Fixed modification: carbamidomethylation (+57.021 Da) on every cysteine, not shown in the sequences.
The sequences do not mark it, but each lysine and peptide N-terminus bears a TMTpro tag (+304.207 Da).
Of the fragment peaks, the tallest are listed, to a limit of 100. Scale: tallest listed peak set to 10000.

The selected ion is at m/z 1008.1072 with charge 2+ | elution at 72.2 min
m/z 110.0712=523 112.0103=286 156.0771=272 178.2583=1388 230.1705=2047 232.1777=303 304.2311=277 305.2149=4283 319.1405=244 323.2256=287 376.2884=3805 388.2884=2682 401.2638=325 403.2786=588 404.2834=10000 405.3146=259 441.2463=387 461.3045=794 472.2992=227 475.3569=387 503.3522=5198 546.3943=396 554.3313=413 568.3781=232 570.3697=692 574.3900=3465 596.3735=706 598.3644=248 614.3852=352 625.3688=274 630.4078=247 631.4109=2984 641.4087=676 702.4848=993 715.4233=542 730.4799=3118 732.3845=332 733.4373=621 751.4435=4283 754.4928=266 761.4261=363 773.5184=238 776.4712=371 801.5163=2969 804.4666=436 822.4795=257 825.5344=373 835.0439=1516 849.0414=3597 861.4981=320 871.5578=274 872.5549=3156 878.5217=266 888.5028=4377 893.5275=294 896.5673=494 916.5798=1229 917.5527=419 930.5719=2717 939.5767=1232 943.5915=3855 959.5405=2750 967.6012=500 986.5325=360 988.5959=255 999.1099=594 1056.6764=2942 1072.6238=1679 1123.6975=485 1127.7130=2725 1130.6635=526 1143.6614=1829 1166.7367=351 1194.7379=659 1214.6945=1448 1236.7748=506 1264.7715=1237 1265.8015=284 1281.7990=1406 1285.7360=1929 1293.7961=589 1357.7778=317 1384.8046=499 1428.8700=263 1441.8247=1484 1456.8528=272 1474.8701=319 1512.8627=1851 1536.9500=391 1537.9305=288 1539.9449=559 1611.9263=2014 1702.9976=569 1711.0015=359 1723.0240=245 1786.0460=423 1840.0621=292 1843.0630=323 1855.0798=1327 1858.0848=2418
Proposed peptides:
- VVAGVAAALAHKYH, probability 0.99
Modified residues: only the fixed ones
Chemical formula: C81[13C]14H153N21[15N]4O22
Theoretical neutral mass: 2014.1973 Da
Intensity explained: 72%
Cleavages seen: 13 of 13
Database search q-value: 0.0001
Measured neutral mass: 2014.200 Da
Order taken from the database: none
Interpreted peaks:
imm(H) 110.0712
y1 156.0771
cleaved tag 305.2149
y2 319.1405
a1 376.2884
b1 404.2834
a2 475.3569
b2 503.3522
a3 546.3943
internal KY-CO 568.3781
internal HK 570.3697
b3 574.3900
internal KY 596.3735
b4 631.4109
internal AHK 641.4087
a5 702.4848
b5 730.4799
y3-H2O 733.4373
y3 751.4435
internal LAHK 754.4928
a6 773.5184
b6 801.5163
internal AHKY 804.4666
b12++ 849.0414
b7 872.5549
y4 888.5028
b13++ 930.5719
b8 943.5915
y5 959.5405
precursor-H2O++ 999.1099
b9 1056.6764
y6 1072.6238
b10 1127.7130
y7 1143.6614
y8 1214.6945
a11 1236.7748
b11 1264.7715
y9 1285.7360
y10 1384.8046
y11 1441.8247
y12 1512.8627
y13 1611.9263

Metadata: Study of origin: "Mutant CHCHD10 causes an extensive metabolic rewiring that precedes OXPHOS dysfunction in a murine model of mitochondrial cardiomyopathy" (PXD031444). Sample organism: Mus musculus. Sample conditions: material: heart. Enzymatic digestion was performed using trypsin. The instrument was Orbitrap Fusion Lumos, and the fragmentation method was HCD.